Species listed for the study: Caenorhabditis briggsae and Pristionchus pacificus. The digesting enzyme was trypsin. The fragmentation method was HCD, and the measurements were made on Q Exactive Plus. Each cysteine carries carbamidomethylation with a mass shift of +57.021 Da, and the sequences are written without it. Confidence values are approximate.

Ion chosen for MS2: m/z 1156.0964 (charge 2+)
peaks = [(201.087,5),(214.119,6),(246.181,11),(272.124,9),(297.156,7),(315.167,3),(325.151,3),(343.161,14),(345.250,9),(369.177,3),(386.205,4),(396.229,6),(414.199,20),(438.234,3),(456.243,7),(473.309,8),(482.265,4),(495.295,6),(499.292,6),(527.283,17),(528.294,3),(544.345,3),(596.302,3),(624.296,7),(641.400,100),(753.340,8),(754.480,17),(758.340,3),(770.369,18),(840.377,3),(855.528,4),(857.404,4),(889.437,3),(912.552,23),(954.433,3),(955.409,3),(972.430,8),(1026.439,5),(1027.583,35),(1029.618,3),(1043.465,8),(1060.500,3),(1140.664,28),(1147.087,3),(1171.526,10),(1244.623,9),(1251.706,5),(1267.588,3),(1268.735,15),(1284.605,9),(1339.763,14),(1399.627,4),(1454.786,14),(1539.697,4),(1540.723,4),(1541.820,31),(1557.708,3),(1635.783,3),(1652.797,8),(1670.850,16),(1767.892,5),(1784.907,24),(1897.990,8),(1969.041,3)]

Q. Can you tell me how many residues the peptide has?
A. It has 23 residues.

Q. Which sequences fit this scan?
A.
1. AAAEALNESDAQIDGTLPAQVVK (confidence 0.99)

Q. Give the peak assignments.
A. 246.181 y2; 345.250 y3; 473.309 y4; 544.345 y5; 641.400 y6; 754.480 y7; 855.528 y8; 912.552 y9; 1027.583 y10; 1140.664 y11; 1339.763 y13; 1454.786 y14; 1541.820 y15; 1670.850 y16; 1784.907 y17; 1897.990 y18; 1969.041 y19; 214.119 b3; 343.161 b4; 414.199 b5; 527.283 b6; 770.369 b8; 857.404 b9; 972.430 b10; 1043.465 b11; 1171.526 b12; 1284.605 b13; 1399.627 b14; 1557.708 b16; 1251.706 y12-NH3; 1767.892 y17-NH3; 325.151 b4-H2O; 624.296 b7-NH3; 753.340 b8-NH3; 840.377 b9-NH3; 955.409 b10-NH3; 1026.439 b11-NH3; 1267.588 b13-NH3; 1539.697 b16-H2O; 315.167 a4; 386.205 a5; 1147.087 parent-H2O^2+; 201.087 int(AE); 272.124 int(AAE); 297.156 int(PAQ); 495.295 int(PAQVV)

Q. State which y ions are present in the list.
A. y2, y3, y4, y5, y6, y7, y8, y9, y10, y11, y13, y14, y15, y16, y17, y18 and y19.